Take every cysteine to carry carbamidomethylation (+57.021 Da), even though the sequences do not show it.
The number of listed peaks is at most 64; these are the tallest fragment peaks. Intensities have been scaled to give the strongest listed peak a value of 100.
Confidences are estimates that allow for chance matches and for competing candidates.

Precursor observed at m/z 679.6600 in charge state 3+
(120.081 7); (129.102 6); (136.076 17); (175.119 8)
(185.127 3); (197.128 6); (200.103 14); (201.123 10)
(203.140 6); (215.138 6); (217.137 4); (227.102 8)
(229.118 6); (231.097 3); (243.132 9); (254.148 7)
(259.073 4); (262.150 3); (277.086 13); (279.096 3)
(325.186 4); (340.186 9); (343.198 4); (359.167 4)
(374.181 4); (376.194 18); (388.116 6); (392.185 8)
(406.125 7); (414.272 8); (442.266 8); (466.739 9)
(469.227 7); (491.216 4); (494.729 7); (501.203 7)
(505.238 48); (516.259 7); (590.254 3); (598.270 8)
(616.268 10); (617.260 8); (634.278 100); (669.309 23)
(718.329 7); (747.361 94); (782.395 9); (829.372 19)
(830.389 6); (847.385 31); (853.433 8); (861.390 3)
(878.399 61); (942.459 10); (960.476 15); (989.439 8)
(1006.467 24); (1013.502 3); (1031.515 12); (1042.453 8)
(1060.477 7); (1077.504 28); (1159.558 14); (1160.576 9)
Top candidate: LGTAVEM(ox)EIAQMLEENSR, confident
Molecular formula: C83H141N23O32S2 | Matched intensity: 77% | Source protein: Tropomodulin-2 (TMOD2, Q9NZR1) | Location: 296-313 | Measured neutral mass: 2035.958 Da
Labelled peaks:
- 175.119: y1
- 185.127: int IA
- 200.103: int AQ
- 201.123: int VE-CO
- 215.138: int EI-CO
- 229.118: int VE
- 243.132: int EI
- 254.148: b3-H2O
- 259.073: int EM(ox)-H2O
- 262.150: y2
- 277.086: int EM(ox)
- 325.186: b4-H2O
- 343.198: b4
- 359.167: y3-NH3
- 374.181: y6^2
- 376.194: y3
- 388.116: int EM(ox)E-H2O
- 406.125: int EM(ox)E
- 414.272: a5
- 442.266: b5
- 494.729: y8-H2O^2
- 505.238: y4
- 616.268: y5-H2O
- 617.260: y5-NH3
- 634.278: y5
- 747.361: y6
- 829.372: b8-H2O
- 847.385: b8
- 861.390: y7-NH3
- 878.399: y7
- 942.459: b9-H2O
- 960.476: b9
- 989.439: y8-NH3
- 1006.467: y8
- 1013.502: b10-H2O
- 1031.515: b10
- 1060.477: y9-NH3
- 1077.504: y9
- 1159.558: b11

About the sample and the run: Sample source (organism): Homo sapiens. Dissociation method: HCD.